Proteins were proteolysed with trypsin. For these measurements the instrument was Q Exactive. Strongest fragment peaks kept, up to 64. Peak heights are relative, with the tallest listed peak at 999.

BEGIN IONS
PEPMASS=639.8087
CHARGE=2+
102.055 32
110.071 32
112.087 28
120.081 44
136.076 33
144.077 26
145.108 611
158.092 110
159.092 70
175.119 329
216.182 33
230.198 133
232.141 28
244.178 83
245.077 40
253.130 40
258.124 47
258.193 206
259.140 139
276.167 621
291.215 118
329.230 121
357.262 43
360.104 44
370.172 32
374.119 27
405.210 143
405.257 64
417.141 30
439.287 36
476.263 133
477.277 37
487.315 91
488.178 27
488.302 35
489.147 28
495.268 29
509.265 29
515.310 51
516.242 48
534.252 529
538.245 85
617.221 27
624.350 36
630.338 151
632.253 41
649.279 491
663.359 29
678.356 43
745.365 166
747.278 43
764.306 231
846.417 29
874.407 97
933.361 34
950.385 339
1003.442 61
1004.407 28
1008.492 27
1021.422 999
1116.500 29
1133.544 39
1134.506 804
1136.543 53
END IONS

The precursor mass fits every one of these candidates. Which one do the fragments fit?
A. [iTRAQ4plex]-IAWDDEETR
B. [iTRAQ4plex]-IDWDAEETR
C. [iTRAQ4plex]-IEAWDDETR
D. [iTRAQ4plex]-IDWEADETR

Which one? A, [iTRAQ4plex]-IAWDDEETR. Matched b and y ions stand at 15 for A, 9 for B, 7 for C and 7 for D.

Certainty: near certain, 99%
Peak annotations: 102.055 [immonium E]; 112.087 [immonium R-NH3]; 145.108 [tag ion]; 158.092 [y1-NH3]; 159.092 [immonium W]; 175.119 [y1]; 230.198 [a1]; 245.077 [int(DE)]; 258.124 [int(AW)]; 258.193 [b1]; 259.140 [y2-NH3]; 276.167 [y2]; 329.230 [b2]; 360.104 [int(DDE)]; 374.119 [int(DEE)]; 405.210 [y3]; 417.141 [int(WDD)]; 487.315 [a3]; 488.178 [int(AWDD)]; 489.147 [int(DDEE)]; 515.310 [b3]; 516.242 [y4-H2O]; 534.252 [y4]; 630.338 [b4]; 632.253 [y5-NH3]; 649.279 [y5]; 745.365 [b5]; 747.278 [y6-NH3]; 764.306 [y6]; 846.417 [a6]; 874.407 [b6]; 933.361 [y7-NH3]; 950.385 [y7]; 1003.442 [b7]; 1021.422 [y8]